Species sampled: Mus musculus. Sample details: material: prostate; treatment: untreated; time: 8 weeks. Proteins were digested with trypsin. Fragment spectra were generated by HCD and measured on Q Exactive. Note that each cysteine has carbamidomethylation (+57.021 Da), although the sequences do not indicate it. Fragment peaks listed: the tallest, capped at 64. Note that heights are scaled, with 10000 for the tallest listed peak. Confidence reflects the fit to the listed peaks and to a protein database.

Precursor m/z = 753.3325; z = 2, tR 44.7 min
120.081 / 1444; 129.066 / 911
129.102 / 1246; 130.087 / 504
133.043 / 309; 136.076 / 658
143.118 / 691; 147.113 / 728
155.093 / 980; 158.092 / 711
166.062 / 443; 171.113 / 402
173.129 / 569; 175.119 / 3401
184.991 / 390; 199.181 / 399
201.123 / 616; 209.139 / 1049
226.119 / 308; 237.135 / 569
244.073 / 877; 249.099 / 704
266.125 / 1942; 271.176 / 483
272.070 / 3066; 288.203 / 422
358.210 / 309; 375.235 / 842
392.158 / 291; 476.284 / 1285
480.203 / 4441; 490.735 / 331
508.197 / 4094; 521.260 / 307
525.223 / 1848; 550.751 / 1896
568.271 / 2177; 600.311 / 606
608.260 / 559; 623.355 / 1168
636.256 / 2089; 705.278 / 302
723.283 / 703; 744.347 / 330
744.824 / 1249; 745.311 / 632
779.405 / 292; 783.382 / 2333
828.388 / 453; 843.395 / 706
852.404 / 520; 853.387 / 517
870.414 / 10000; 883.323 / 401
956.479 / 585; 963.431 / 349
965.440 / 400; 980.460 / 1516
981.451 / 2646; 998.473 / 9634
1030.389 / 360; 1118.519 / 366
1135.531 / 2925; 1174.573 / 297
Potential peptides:
1. [Gln->pyro-Glu]-QCVHQSCFTSLR (confident, 99%)
Mods: cyclisation to pyroglutamate on the N-terminus; Mass error: -3.1 ppm; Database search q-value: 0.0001; From protein: Microfibrillar-associated protein 5 (Mfap5, Q9QZJ6); Residues: 94-105; Protein's organism: Mus musculus; Neutral mass: 1504.650 Da
Peak labels: 175.119: y1 | 288.203: y2 | 375.235: y3 | 476.284: y4 | 623.355: y5 | 783.382: y6 | 870.414: y7 | 998.473: y8 | 1135.531: y9 | 568.271: y9²⁺ | 272.070: b2 | 508.197: b4 | 636.256: b5 | 723.283: b6 | 883.323: b7 | 1030.389: b8 | 158.092: y1-NH3 | 271.176: y2-NH3 | 358.210: y3-NH3 | 852.404: y7-H2O | 853.387: y7-NH3 | 980.460: y8-H2O | 981.451: y8-NH3 | 490.735: y8-H2O²⁺ | 705.278: b6-H2O | 244.073: a2 | 480.203: a4 | 608.260: a5 | 744.824: parent-NH3²⁺ | 173.129: internal SL-CO | 201.123: internal SL | 209.139: internal VH-CO | 237.135: internal VH | 266.125: internal HQ | 525.223: internal CVHQ | 120.081: imm(F) | 133.043: imm(C(cam))